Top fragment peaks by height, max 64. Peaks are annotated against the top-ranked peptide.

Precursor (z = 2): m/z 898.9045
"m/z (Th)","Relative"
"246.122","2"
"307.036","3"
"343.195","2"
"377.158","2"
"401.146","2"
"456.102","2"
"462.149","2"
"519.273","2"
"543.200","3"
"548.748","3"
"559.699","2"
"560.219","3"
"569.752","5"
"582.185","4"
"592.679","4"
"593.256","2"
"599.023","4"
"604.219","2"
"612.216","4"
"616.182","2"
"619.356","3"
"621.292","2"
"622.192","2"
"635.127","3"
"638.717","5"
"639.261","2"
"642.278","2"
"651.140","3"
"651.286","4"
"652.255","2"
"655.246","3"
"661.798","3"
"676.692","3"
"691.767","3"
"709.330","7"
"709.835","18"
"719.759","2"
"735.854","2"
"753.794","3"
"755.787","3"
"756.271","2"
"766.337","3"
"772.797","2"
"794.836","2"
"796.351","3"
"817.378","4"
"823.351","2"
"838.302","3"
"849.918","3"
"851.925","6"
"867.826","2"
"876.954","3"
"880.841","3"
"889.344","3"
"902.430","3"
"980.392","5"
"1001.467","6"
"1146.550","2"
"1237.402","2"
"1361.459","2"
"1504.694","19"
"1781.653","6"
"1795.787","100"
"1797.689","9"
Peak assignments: y_5 = 651.29, y_8 = 1001.47, y_12²⁺ = 709.33, y_13 = 1504.69, y_14²⁺ = 817.38, b_7 = 796.35
Call: YESPGYVVHNTC(+57.02)QSR
Certainty: 0.90
Monoisotopic mass: 1795.7948 Da
Cleavages seen: 5 of 14
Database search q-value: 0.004
Neutral mass: 1795.794 Da
Order not fixed by the main ion series: P4-V7, V8-N10, T11-R15

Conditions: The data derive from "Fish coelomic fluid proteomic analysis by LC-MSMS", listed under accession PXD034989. The peptides come from proteins digested with trypsin. Note that the instrument was timsTOF Pro.